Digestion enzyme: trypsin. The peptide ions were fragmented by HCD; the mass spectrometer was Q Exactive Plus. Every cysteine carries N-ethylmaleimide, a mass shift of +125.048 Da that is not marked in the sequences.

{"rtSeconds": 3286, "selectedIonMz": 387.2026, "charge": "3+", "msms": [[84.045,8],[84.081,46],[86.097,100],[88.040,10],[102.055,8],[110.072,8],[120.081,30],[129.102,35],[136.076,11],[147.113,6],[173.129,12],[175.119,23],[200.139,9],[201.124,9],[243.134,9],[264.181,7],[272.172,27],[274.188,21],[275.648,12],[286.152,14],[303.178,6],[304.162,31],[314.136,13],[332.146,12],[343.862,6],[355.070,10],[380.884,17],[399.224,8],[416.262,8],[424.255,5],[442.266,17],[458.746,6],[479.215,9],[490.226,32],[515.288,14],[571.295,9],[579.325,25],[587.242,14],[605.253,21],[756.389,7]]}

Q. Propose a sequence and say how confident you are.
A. AKLEIDGEER
Match probability: 0.99

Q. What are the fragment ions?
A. Imm-E-18 = 84.045; Imm-K-17 = 84.081; Imm-L/I = 86.097; Imm-D = 88.040; Imm-E = 102.055; y1 = 175.119; b2 = 200.139; y2-18 = 286.152; y2 = 304.162; b4-18 = 424.255; b4 = 442.266; y4 = 490.226; y5-18 = 587.242; y5 = 605.253

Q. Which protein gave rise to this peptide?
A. Serine/threonine-protein phosphatase 4 regulatory subunit 2 (PPP4R2r, Q9W2U4), residues 213 to 222.

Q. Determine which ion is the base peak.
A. The ion observed at m/z 86.097 is Imm-L/I. It represents the immonium ion of leucine or isoleucine.